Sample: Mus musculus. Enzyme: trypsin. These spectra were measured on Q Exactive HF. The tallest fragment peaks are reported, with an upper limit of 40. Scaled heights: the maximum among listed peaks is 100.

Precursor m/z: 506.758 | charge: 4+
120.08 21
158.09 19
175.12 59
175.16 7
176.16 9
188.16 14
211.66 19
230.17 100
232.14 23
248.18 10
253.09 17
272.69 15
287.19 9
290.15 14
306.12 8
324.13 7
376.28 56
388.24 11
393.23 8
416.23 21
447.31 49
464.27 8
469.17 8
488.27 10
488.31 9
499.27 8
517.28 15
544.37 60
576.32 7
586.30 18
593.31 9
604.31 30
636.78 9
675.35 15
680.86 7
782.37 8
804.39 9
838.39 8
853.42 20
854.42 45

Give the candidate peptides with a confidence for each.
{"(+229.16)-GETSAESEHDAHPAK(+229.16)": "high"}

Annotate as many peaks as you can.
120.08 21 unknown
158.09 19 unknown
175.12 59 unknown
175.16 7 unknown
176.16 9 unknown
188.16 14 unknown
211.66 19 unknown
230.17 100 intact tag
232.14 23 unknown
248.18 10 unknown
253.09 17 internal HD
272.69 15 y3^2+
287.19 9 b1
290.15 14 unknown
306.12 8 unknown
324.13 7 internal HDA
376.28 56 y1
388.24 11 a2
393.23 8 unknown
416.23 21 b2
447.31 49 y2
464.27 8 unknown
469.17 8 internal SEHD
488.27 10 unknown
488.31 9 unknown
499.27 8 b3-18
517.28 15 b3
544.37 60 y3
576.32 7 a4
586.30 18 b4-18
593.31 9 unknown
604.31 30 b4
636.78 9 b10^2+
675.35 15 b5
680.86 7 unknown
782.37 8 unknown
804.39 9 b6
838.39 8 unknown
853.42 20 unknown
854.42 45 unknown

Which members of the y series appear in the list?
y1, y2 and y3.

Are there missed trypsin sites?
There are none.

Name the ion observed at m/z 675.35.
That peak, m/z 675.35, is b5: the first 5 residues (GETSA), charge 1+.